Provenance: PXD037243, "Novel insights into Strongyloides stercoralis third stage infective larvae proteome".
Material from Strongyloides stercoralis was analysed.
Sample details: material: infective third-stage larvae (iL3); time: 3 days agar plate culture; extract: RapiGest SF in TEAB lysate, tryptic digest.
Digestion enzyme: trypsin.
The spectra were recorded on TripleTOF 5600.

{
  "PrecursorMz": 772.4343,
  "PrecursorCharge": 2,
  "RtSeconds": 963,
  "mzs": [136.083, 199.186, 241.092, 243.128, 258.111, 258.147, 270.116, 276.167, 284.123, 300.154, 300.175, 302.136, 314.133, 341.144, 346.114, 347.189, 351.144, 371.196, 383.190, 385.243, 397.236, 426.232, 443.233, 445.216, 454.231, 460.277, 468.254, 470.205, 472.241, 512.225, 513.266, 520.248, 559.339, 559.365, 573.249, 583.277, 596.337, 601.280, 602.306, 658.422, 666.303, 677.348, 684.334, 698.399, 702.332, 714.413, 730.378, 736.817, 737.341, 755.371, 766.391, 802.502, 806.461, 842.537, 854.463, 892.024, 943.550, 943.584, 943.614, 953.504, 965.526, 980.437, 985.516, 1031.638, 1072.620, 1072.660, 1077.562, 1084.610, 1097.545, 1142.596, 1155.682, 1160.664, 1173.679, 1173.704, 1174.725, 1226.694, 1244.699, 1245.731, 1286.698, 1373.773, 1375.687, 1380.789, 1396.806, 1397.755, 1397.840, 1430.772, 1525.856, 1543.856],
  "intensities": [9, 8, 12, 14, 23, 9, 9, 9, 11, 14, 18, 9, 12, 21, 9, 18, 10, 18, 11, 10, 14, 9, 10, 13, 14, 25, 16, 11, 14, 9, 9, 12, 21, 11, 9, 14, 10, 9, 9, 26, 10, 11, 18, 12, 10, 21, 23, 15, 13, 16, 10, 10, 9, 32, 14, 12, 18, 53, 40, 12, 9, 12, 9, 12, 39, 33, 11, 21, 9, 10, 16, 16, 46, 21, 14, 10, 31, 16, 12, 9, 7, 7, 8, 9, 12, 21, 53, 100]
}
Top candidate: IGEATETALVVLAEK
Confidence: secure
Modifications: none; Monoisotopic mass: 1542.8505 Da; Error: +2.3 ppm; Share of listed intensity explained: 45%; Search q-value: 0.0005; Protein: Calcium-transporting ATPase (A0A0K0E519); Taxon: Strongyloides stercoralis; Precursor neutral mass: 1542.854 Da
Fragment matches: 258.111 [GEA internal], 258.147 [y2-H2O], 284.123 [EAT-H2O internal], 300.154 [b3], 302.136 [EAT internal], 347.189 [y3], 371.196 [b4], 385.243 [TALV internal], 454.231 [b5-H2O], 460.277 [y4], 472.241 [b5], 559.339 [y5], 583.277 [b6-H2O], 601.280 [b6], 658.422 [y6], 702.332 [b7], 755.371 [b8-H2O], 842.537 [y8], 943.584 [y9], 985.516 [b10], 1072.620 [y10], 1084.610 [b11], 1155.682 [y11-H2O], 1173.679 [y11], 1226.694 [y12-H2O], 1244.699 [y12], 1373.773 [y13], 1397.755 [b14], 1430.772 [y14], 1543.856 [p]